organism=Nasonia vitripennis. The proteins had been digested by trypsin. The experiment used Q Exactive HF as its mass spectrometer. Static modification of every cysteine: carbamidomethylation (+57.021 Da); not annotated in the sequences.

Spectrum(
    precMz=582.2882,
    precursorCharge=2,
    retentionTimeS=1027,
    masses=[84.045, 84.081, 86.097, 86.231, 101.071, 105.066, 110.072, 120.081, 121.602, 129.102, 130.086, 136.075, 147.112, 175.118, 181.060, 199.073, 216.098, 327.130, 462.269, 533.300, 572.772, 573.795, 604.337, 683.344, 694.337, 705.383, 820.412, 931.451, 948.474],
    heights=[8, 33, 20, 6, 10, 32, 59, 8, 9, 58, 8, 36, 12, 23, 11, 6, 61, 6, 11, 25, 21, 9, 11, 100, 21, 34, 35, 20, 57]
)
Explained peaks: 175.118: y1; 462.269: y4; 533.300: y5; 604.337: y6; 705.383: y7; 820.412: y8; 948.474: y9; 216.098: b2; 931.451: y9-NH3; 199.073: b2-NH3; 327.130: b3-NH3; 84.045: Imm-Q-NH3; 86.097: Imm-L/I; 101.071: Imm-Q
Best match: SQQDTAASISR
P(correct): 0.99
Other candidates: -
Modifications: none
Error: +3.5 ppm
Share of listed intensity explained: 44%
Backbone bonds with an ion: 7 of 10
From protein: Exosome complex component 10 homolog (A0A7M7T6Q1)
Residues: 671-681
Observed mass: 1162.562 Da
Residues whose order the peaks leave open: S1-Q2, S8-S10